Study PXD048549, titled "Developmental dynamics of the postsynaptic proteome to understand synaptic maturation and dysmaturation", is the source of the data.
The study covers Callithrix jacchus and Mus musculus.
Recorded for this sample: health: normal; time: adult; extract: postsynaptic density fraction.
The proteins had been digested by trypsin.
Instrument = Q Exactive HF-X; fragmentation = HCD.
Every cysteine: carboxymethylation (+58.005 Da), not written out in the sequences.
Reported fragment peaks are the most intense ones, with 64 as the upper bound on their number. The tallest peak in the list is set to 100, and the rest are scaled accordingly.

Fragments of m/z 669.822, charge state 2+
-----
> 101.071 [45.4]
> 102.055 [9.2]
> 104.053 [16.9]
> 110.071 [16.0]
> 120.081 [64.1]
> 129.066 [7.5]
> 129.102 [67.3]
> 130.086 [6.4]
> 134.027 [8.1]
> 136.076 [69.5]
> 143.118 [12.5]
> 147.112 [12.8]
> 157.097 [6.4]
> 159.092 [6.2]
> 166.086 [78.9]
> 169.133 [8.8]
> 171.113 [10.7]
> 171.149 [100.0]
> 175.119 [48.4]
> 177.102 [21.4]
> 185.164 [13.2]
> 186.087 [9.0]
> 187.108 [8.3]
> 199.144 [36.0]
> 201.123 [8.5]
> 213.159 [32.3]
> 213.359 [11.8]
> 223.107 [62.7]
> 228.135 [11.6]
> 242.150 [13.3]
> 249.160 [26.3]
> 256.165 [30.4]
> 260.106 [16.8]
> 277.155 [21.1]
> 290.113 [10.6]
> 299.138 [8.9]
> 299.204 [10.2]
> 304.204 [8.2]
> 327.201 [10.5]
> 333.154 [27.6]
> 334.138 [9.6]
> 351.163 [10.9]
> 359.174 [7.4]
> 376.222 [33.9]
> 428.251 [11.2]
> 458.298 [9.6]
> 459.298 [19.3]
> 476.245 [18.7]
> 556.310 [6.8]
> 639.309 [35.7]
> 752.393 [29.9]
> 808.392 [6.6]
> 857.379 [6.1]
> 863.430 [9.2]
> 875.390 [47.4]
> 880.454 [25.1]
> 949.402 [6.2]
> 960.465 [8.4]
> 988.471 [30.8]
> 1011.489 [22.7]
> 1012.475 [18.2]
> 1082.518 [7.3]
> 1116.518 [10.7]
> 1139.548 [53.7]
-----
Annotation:
| m/z | ion |
|---|---|
| 166.086 | y1 |
| 223.107 | y2 |
| 351.163 | y3 |
| 428.251 | b4 |
| 556.310 | b5 |
| 875.390 | b8 |
| 988.471 | b9 |
| 1116.518 | b10 |
| 333.154 | y3-H2O |
| 334.138 | y3-NH3 |
| 857.379 | b8-H2O |
| 101.071 | immonium Q |
| 120.081 | immonium F |
Candidate: KLADQCTGLQGF
Certainty: firm, 99%
Other possibilities: none
Explained intensity: 29% | Observed mass: 1337.629 Da | Residues whose order the peaks leave open: K1-D4, C6-G8